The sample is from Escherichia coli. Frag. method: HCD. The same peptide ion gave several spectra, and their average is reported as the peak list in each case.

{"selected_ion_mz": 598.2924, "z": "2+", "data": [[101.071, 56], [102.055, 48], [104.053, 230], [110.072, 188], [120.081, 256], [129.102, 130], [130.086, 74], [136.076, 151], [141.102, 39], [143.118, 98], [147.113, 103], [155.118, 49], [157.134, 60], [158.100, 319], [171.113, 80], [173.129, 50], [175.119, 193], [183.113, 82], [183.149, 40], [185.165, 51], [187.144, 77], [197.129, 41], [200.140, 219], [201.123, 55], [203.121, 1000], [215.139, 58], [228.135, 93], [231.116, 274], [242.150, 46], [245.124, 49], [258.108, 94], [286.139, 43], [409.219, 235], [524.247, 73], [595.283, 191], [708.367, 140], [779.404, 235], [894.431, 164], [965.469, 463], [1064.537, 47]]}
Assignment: MVADALADFSR
Confidence: near certain
Could also be: none found
Modified residues: none | Elemental formula: C51H82N14O17S | Theoretical neutral mass: 1194.5703 Da | Share of listed intensity explained: 66% | Cleavages seen: 9 of 10 | Protein: Enterobactin synthase component B (entB, P0ADI4) | Protein positions: 173-183 | Taxon: Escherichia coli | Residues whose order the peaks leave open: F9-S10
Peak labels: 104.053 (imm M), 120.081 (imm F), 143.118 (int VA-CO), 171.113 (int VA), 175.119 (y1), 203.121 (a2), 231.116 (b2), 245.124 (y2-NH3), 258.108 (int ADA), 286.139 (int VAD), 409.219 (y3), 524.247 (y4), 595.283 (y5), 708.367 (y6), 779.404 (y7), 894.431 (y8), 965.469 (y9), 1064.537 (y10)